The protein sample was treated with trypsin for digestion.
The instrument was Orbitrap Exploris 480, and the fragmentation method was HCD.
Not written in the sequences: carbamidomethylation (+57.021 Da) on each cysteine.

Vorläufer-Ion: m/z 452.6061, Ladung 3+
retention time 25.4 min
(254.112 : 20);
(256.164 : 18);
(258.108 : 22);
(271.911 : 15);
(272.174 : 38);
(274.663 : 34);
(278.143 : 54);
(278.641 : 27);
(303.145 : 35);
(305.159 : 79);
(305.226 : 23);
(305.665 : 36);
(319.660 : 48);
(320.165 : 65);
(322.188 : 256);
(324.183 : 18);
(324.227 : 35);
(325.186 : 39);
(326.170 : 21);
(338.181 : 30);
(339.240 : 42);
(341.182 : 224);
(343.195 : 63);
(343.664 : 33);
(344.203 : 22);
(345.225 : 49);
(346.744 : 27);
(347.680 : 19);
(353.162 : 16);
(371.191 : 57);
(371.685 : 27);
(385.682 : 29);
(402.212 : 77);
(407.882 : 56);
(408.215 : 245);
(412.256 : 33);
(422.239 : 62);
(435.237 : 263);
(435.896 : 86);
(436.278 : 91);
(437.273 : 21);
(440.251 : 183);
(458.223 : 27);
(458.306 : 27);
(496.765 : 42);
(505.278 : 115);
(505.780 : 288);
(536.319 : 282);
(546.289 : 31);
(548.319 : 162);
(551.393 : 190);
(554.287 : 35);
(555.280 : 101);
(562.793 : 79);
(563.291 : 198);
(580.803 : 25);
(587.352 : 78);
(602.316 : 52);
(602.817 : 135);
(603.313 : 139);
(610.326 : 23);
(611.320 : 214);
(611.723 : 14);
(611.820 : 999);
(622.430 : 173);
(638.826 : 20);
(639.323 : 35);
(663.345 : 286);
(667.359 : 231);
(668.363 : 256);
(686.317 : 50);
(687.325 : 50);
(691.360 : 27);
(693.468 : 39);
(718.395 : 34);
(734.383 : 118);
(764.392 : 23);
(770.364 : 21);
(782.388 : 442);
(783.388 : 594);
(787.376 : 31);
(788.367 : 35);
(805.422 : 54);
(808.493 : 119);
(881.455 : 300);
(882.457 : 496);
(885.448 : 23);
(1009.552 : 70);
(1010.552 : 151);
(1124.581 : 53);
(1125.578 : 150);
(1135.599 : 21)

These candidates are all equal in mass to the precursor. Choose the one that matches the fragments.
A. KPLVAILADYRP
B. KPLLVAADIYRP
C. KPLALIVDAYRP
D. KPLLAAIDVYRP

It is B, KPLLVAADIYRP. The matched b and y ions number 5 for A, 12 for B, 3 for C and 3 for D.

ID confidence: confident, 99%
Assignments: [(272.174, "y2"), (435.237, "y3"), (548.319, "y4"), (274.663, "y4²⁺"), (663.345, "y5"), (734.383, "y6"), (805.422, "y7"), (339.240, "b3"), (551.393, "b5"), (622.430, "b6"), (693.468, "b7"), (808.493, "b8")]